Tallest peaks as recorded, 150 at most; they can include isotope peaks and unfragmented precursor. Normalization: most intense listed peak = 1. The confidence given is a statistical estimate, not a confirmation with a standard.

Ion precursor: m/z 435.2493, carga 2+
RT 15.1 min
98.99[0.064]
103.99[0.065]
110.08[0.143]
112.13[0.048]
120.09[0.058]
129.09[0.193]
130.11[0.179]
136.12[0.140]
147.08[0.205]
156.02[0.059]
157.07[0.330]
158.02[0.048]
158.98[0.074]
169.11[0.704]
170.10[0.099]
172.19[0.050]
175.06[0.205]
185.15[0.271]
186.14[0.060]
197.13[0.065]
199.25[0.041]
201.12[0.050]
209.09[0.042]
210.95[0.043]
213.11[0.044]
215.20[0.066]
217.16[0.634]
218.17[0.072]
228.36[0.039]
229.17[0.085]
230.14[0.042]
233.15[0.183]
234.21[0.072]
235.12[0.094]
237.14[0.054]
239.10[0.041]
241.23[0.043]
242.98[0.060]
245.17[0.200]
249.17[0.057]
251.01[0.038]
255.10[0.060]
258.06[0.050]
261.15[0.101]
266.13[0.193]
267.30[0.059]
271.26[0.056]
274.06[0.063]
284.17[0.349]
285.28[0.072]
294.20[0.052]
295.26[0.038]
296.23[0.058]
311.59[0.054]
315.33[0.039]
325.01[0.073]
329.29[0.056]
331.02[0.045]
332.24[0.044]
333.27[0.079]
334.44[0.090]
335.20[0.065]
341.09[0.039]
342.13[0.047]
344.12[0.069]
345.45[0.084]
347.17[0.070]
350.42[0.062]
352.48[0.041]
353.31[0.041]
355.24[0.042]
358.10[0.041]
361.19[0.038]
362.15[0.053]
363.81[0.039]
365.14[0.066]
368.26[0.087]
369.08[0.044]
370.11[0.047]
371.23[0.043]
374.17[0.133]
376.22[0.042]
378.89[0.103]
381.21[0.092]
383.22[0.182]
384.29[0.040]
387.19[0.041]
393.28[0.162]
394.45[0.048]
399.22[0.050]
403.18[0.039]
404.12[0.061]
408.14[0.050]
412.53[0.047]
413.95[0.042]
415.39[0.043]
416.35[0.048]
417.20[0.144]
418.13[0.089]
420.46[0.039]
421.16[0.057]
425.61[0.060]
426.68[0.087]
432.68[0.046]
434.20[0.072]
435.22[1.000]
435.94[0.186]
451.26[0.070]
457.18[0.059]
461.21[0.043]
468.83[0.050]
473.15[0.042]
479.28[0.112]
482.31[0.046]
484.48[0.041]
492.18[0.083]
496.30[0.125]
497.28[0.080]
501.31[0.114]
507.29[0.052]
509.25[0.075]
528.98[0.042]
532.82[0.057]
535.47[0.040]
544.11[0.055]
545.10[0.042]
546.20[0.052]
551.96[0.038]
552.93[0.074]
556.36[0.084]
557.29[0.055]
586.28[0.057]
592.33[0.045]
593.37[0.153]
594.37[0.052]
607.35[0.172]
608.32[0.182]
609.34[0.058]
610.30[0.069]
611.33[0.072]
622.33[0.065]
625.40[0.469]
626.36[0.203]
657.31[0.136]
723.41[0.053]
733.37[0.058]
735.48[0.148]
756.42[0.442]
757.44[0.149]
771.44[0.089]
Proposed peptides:
* LMEIVHK | 0.99
Modified residues: none
Chemical formula: C39H68N10O10S
Precursor mass error: -0.0 ppm
Backbone bonds with an ion: 6 of 6
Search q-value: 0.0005
Residues whose order the peaks leave open: none
Peak identities: y1 147.08 | y2 284.17 | y3 383.22 | y4 496.30 | y5 625.40 | y6 756.42 | b2 245.17 | b3 374.17 | b5 586.28 | b6 723.41 | y1-18 129.09 | y2-18 266.13 | a2 217.16 | imm M 103.99 | imm H 110.08 | y3+i 384.29 | y5+i 626.36 | y6+i 757.44

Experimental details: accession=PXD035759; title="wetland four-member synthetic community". Experimental condition: organism: Ruminiclostridium cellulolyticum + Desulfovibrio vulgaris + Methanospirillum hungatei + Methanosaeta concilii; strain: H10 + Hildenborough + JF-1 + GP6; material: cells (quad-culture cell pellet); medium: modified VM medium with 10 g/L cellulose. Proteins were cut into peptides with trypsin. Measured on LTQ Orbitrap Elite (HCD). Fragments were measured at unit resolution, so match them within 0.5 m/z.